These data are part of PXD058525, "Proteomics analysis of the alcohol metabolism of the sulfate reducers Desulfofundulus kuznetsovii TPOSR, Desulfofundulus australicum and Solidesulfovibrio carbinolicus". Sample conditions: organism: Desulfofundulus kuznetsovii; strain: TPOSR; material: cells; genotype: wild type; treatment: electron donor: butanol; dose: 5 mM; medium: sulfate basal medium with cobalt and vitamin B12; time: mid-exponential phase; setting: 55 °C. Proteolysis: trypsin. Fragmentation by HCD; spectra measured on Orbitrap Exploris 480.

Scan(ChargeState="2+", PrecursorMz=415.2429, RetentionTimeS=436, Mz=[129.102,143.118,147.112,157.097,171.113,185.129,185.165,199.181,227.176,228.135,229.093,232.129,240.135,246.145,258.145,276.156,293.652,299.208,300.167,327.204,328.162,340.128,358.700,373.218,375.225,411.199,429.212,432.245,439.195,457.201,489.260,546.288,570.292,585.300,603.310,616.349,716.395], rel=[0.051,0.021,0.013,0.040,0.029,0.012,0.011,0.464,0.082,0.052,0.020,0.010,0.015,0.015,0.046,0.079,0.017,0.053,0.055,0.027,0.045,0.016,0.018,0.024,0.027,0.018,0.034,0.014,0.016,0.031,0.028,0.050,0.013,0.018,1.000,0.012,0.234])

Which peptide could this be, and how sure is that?
IIGGGGVEK
How sure: 99%
Also possible: -

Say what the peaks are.
- y1, 147.11
- y2, 276.16
- y3, 375.23
- y4, 432.25
- y6, 546.29
- y7, 603.31
- y8, 716.40
- y8(2+), 358.70
- b2, 227.18
- y1-H2O, 129.10
- y2-H2O, 258.15
- y7-H2O, 585.30
- a2, 199.18
- internal IG-CO, 143.12
- internal GV, 157.10
- internal IG, 171.11
- internal IGG, 228.14
- internal GGGG, 229.09

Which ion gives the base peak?
That's y7 at m/z 603.310, in other words the last 7 residues (GGGGVEK), charge 1+.

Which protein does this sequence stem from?
Malate dehydrogenase (mdh, A0A1M6BJ77, Desulfofundulus thermosubterraneus), residues 271 to 279.

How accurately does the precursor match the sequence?
With a calculated m/z of 415.2425, the error comes to +0.9 ppm.